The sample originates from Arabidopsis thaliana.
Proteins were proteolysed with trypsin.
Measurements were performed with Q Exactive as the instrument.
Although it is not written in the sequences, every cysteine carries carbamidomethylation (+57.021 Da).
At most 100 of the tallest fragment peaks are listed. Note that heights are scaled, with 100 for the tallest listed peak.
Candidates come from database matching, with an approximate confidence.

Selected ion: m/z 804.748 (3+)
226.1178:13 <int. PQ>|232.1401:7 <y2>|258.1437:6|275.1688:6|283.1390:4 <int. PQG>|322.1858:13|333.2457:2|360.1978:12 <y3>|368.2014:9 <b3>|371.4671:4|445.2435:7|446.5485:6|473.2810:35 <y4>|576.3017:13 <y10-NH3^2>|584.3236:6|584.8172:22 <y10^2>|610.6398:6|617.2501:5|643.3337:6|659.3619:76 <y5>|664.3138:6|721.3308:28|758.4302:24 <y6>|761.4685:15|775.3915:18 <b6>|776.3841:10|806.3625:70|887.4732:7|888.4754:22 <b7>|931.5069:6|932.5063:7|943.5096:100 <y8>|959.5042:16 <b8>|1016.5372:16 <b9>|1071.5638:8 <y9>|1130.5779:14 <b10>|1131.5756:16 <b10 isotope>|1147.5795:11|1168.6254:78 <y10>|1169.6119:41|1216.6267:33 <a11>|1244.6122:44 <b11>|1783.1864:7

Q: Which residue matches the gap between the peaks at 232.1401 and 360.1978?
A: The two peaks differ by 128.0577; this matches glutamine (Q), residue mass 128.0586.

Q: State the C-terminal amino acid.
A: Residue: arginine (R).

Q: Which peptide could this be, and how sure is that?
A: NPRPFYLAGNNPQGQVWLQGR (prob. 0.99)